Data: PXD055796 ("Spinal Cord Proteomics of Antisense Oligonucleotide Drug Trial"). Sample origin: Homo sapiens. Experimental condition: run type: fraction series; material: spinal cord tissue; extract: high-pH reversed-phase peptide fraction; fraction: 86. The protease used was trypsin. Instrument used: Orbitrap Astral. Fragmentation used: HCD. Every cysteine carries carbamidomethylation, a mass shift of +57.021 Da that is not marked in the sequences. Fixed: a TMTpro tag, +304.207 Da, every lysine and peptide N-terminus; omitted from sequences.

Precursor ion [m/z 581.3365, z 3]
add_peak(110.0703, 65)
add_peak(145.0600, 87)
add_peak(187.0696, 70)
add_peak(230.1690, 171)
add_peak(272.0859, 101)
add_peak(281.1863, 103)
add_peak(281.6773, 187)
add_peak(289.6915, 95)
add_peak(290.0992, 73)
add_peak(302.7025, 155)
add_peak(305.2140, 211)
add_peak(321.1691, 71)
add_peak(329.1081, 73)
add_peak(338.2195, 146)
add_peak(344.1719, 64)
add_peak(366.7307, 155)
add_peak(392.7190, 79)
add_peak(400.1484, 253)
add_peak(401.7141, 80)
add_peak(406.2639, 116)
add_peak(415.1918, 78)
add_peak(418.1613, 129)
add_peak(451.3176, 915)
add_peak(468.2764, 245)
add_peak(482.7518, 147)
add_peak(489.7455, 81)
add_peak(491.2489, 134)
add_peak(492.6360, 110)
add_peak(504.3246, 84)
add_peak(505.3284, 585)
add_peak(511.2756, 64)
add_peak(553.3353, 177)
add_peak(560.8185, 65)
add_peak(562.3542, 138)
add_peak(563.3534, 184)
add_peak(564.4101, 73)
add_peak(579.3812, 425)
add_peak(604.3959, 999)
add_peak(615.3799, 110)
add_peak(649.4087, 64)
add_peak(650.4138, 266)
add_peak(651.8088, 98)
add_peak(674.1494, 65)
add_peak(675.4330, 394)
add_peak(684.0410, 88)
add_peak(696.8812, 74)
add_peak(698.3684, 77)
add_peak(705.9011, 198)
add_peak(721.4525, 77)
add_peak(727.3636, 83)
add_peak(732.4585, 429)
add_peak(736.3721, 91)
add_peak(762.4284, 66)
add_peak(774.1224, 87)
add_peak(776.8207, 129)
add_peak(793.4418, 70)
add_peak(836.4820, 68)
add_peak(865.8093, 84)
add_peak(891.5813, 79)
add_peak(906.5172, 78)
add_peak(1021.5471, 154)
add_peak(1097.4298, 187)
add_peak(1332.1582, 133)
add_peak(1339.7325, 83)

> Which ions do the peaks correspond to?
451.3176 -> y1 +K, 579.3812 -> y2 +Q, 650.4138 -> y3 +A, 721.4525 -> y4 +A, 836.4820 -> y5 +D, 406.2639 -> b1 +T, 505.3284 -> b2 +V, 604.3959 -> b3 +V, 675.4330 -> b4 +A, 732.4585 -> b5 +G, 906.5172 -> b7 +SS, 1021.5471 -> b8 +D, 562.3542 -> y2-17, 281.6773 -> y2-17^2, 145.0600 -> internal GS, 187.0696 -> internal DA, 272.0859 -> internal SSD-18, 290.0992 -> internal SSD, 305.2140 -> intact tag

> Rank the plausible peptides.
  TVVAGSSDAAQK (prob. 99%)

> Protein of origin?
Putative hydrolase DDAH2 (DDAH2, O95865), residues 183 to 194.